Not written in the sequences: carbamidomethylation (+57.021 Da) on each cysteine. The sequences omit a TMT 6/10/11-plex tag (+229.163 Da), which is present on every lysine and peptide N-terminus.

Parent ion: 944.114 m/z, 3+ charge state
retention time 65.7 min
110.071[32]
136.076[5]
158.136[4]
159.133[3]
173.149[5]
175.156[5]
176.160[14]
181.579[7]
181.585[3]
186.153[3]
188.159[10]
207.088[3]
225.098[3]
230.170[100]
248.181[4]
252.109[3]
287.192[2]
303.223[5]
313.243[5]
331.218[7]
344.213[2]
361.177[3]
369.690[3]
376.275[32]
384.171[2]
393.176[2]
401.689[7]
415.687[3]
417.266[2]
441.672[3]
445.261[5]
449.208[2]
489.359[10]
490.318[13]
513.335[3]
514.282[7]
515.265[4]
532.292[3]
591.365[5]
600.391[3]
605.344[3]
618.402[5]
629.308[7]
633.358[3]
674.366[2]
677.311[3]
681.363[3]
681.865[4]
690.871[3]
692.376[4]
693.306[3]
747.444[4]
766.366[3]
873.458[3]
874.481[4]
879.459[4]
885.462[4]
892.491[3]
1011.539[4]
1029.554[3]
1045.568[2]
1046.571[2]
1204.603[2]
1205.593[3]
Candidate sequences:
* TNS[Phospho]FNKNDNNS[Phospho]TQEEIK | uncertain, 50%
* TNS[Phospho]FNKNDNNST[Phospho]QEEIK | outside chance, 30%
* TNSFNKNDNNS[Phospho]T[Phospho]QEEIK | outside chance, 15%
Protein: Uncharacterized protein (PF3D7_1443100, Q8IL40)
Location: 345-361
Neutral mass: 2829.320 Da
Peak identities (first sequence): y1+ at 376.275 | y2+ at 489.359 | y3+ at 618.402 | y4+ at 747.444 | b1+ at 331.218 | b2+ at 445.261 | y3-H2O+ at 600.391 | y7-H3PO4+ at 1045.568 | y9-H2O++ at 677.311 | b3-H3PO4+ at 514.282 | b8-H3PO4++ at 681.363 | a1+ at 303.223 | a2+ at 417.266 | intact tag at 230.170 | b8-H3PO4++ iso1 at 681.865 | y7-H3PO4+ iso1 at 1046.571

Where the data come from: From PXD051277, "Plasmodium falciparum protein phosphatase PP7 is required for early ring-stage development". Biological source: Plasmodium falciparum 3D7. Experimental condition: strain: 3D7 DiCre PP7-HA:loxP; material: schizonts (saponin-lysed parasite pellet); medium: RPMI 1640 with Albumax II in human erythrocytes; extract: SMOAC phosphopeptide enrichment, basic reversed-phase fractionation; tmt channels: vehicle (DMSO) vs rapamycin-induced PP7 disruption, 5 each; fraction: fraction 4. Protease: trypsin. Fragmentation by HCD; spectra measured on Orbitrap Eclipse.